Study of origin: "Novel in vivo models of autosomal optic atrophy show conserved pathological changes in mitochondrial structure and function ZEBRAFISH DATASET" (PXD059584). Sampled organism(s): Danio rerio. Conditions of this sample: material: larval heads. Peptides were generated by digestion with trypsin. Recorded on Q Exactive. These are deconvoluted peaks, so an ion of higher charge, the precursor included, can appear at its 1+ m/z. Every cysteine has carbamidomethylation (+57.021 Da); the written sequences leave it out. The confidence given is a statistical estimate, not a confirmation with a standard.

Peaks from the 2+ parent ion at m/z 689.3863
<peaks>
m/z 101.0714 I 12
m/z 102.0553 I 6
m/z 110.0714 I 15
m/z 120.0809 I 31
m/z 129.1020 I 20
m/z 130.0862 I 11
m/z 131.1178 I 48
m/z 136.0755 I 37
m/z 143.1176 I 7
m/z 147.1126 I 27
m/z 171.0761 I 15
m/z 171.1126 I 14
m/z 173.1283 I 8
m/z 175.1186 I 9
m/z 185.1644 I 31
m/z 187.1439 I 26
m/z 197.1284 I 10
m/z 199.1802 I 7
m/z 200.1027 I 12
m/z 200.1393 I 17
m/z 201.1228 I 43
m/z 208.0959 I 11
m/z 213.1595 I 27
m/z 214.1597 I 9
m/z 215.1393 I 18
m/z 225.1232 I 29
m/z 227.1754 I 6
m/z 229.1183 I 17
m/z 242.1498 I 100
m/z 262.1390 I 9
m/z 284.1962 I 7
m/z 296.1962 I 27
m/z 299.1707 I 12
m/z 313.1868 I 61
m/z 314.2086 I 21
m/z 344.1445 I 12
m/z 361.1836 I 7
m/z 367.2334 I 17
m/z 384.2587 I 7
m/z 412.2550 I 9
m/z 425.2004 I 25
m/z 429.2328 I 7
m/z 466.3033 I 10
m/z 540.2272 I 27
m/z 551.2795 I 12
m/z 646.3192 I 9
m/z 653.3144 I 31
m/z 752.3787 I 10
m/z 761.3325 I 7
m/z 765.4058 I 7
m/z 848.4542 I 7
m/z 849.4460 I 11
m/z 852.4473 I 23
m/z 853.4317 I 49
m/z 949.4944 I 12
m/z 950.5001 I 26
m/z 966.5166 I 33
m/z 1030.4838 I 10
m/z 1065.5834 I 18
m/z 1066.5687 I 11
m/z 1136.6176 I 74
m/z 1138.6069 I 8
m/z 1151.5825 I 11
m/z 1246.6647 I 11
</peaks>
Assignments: 147.11 y(1), 262.14 y(2), 425.20 y(3), 540.23 y(4), 653.31 y(5), 752.38 y(6), 853.43 y(7), 966.52 y(8), 1065.58 y(9), 1136.62 y(10), 242.15 b(2), 313.19 b(3), 412.26 b(4), 129.10 y(1)-H2O, 130.09 y(1)-NH3, 949.49 y(8)-NH3, 1246.66 y(11)-H2O, 225.12 b(2)-NH3, 384.26 a(4), 143.12 AV-CO internal, 171.11 AV internal, 173.13 TV-CO internal, 185.16 VI-CO internal, 187.14 IT-CO internal, 197.13 IT-H2O internal, 200.10 QA internal, 201.12 TV internal, 213.16 VI internal, 215.14 IT internal, 229.12 LD internal, 284.20 AVI internal, 296.20 VIT-H2O internal, 299.17 QAV internal, 314.21 VIT internal, 429.23 TVLD internal, 101.07 imm. Q, 136.08 imm. Y
Sequences that fit:
1. IQAVITVLDYDK (0.99)
Modified residues: none; Bond coverage: 10 of 11; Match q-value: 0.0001; Protein: Synaptotagmin-2 isoform X1 (syt2a, A0AC58INT1); Position in protein: 361-372; Taxon: Danio rerio; Measured neutral mass: 1376.758 Da